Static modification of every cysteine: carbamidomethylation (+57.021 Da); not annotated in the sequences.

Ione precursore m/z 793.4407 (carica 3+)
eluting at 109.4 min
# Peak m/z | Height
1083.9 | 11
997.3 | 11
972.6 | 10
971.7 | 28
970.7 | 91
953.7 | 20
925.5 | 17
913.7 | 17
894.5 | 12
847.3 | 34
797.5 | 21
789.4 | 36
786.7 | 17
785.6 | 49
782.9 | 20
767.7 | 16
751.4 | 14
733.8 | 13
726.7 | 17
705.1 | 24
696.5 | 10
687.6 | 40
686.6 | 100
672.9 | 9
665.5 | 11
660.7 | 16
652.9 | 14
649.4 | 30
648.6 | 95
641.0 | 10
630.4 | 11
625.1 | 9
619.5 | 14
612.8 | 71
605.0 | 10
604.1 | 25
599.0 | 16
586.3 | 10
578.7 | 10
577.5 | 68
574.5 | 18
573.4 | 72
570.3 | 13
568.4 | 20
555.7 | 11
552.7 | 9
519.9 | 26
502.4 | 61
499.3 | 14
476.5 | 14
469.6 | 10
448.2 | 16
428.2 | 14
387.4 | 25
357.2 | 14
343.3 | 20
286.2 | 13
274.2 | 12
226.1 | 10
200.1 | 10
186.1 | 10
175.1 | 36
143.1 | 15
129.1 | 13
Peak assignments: 175.1 = y1 +R; 274.2 = y2 +V; 387.4 = y3 +L; 502.4 = y4 +D; 573.4 = y5 +A; 686.6 = y6 +L; 785.6 = y7 +V; 913.7 = y8 +Q; 970.7 = y9 +G; 343.3 = b3 +KVD; 568.4 = b5 +PQ; 925.5 = b10; 519.9 = b11 2+ +L; 577.5 = b12 2+ +D; 612.8 = b13 2+ +A; 648.6 = b14 2+ +A; 705.1 = b15 2+ +L; 733.8 = b16 2+ +G; 847.3 = b18 2+ +QV; 797.5 = b8 or b17 2+; 574.5 = y5 isotope; 687.6 = y6 isotope; 786.7 = y7 isotope; 971.7 = y9 isotope
Peptide call: KVDPQSAAAGLDAALGQVLADLVR
ID confidence: secure, 99%
PTMs: none
Elemental formula: C103H176N30O34
Calculated monoisotopic mass: 2377.2965 Da
Precursor error: +1.6 ppm
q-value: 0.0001
Observed mass: 2377.300 Da

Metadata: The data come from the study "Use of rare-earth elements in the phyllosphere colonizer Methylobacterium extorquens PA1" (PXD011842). Derived from Methylorubrum extorquens PA1. The protease used was trypsin. Fragment spectra were generated by HCD and measured on Orbitrap Fusion. Fragment m/z values are accurate only to about 0.5.